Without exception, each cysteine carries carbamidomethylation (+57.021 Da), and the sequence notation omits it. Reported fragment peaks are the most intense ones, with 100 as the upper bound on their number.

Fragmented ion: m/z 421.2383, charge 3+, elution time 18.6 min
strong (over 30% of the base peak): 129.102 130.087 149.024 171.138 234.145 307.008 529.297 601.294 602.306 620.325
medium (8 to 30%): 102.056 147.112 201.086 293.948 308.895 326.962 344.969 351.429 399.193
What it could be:
1) KAESLIEKESK: fairly confident, 90%
Molecular formula: C54H96N14O20
Error: +0.4 ppm
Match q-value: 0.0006
From protein: Hydrolase (BATR1942_04540, A0ABM5LW32)
Protein positions: 23-33
Protein's organism: Bacillus atrophaeus
Ions assigned: 102.06 -> imm. E, 129.10 -> y1-H2O, 130.09 -> y1-NH3, 147.11 -> y1, 234.15 -> y2, 399.19 -> b4-NH3, 529.30 -> b5, 602.31 -> y5-H2O, 620.33 -> y5

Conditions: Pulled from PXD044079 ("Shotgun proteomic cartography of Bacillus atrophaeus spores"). The sample under study is from Bacillus atrophaeus ATCC 9372. Recorded for this sample: strain: ATCC 9372; material: spores; extract: SDS-PAGE single band, trypsin digest. The peptides result from digestion with trypsin. Instrument of acquisition: Q Exactive HF.